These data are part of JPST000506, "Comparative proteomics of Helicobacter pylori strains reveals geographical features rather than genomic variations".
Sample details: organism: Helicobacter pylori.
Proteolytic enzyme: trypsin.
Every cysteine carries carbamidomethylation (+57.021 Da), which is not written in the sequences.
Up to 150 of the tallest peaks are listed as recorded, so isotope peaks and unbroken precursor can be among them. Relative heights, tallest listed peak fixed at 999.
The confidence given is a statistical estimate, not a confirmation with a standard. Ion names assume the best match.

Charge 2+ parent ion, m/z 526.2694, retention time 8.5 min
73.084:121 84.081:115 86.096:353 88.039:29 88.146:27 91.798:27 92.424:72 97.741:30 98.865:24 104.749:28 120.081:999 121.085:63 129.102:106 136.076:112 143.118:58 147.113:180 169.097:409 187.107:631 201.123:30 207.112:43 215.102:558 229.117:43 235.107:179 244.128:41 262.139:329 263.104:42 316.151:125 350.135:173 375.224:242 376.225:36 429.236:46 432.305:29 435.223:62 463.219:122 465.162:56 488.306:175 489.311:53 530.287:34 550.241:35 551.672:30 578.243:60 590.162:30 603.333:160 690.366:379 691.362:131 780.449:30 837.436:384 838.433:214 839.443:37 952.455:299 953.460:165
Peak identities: 120.081 -> immonium F, 187.107 -> a2, 215.102 -> b2, 837.436 -> y7, 690.366 -> y6, 86.096 -> immonium L/I, 262.139 -> y2, 952.455 -> y8, 375.224 -> y3, 838.433 -> y7+i, 147.113 -> y1, 235.107 -> internal FS, 488.306 -> y4, 350.135 -> internal DFS, 953.460 -> y8+i, 603.333 -> y5, 316.151 -> internal SDL, 463.219 -> internal FSDL, 84.081 -> immonium K-NH3, 129.102 -> y1-H2O, 121.085 -> immonium F+i, 465.162 -> internal DFSD, 489.311 -> y4+i, 429.236 -> internal SDLL, 229.117 -> internal DL, 207.112 -> internal FS-CO, 263.104 -> internal DF, 244.128 -> y2-H2O, 839.443 -> y7+2i, 376.225 -> y3+i, 201.123 -> internal DL-CO, 88.039 -> immonium D
Top hit: VDFSDLLDK [99%]
Calculated monoisotopic mass: 1050.5233 Da | Precursor error: +0.9 ppm | Intensity explained: 83% | Source protein: tRNA-2-methylthio-N(6)-dimethylallyladenosine synthase (miaB, P56131) | Species: Helicobacter pylori | Precursor neutral mass: 1050.524 Da | Residues the ladder does not order: none